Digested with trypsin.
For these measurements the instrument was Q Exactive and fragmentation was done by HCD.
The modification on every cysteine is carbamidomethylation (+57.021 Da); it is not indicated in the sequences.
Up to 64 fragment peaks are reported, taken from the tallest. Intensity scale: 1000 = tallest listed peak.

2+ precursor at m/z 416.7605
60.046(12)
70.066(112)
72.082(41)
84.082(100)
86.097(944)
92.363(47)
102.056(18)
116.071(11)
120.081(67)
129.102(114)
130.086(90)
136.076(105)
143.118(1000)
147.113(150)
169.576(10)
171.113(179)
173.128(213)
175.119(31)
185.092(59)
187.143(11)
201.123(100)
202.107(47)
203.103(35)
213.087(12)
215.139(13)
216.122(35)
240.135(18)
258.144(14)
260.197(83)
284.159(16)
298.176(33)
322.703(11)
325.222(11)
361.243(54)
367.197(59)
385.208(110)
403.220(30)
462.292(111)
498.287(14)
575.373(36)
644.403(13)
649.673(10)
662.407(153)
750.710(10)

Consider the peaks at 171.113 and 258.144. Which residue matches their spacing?
The residue matching the gap of 87.031 is serine (S), residue mass 87.032.

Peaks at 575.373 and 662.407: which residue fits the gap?
Here the gap is 87.034, a match for serine (S) with its residue mass of 87.032.

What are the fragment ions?
ion	m/z
y1 +K	147.113
y2 +I	260.197
y3 +T	361.243
y4 +T	462.292
y5 +I	575.373
y6 +S	662.407
b2 +GL	171.113
b3 +S	258.144
y1-H2O	129.102
y1-NH3	130.086
y6-H2O	644.403
y6-H2O 2+	322.703
b3-H2O	240.135
a2	143.118
internal LS-CO	173.128
internal TT-H2O	185.092
internal IT-CO	187.143
internal LS	201.123
internal TT	203.103
internal IT	215.139
internal SITT	403.220
Imm-K-NH3	84.082
Imm-L/I	86.097

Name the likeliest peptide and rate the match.
GLSITTIK
Match probability: 99%

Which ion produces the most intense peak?
Assignment for m/z 143.118: a2, i.e. the first 2 residues (GL), charge 1+, minus CO.

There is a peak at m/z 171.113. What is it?
m/z 171.113 = b2; the first 2 residues (GL), charge 1+.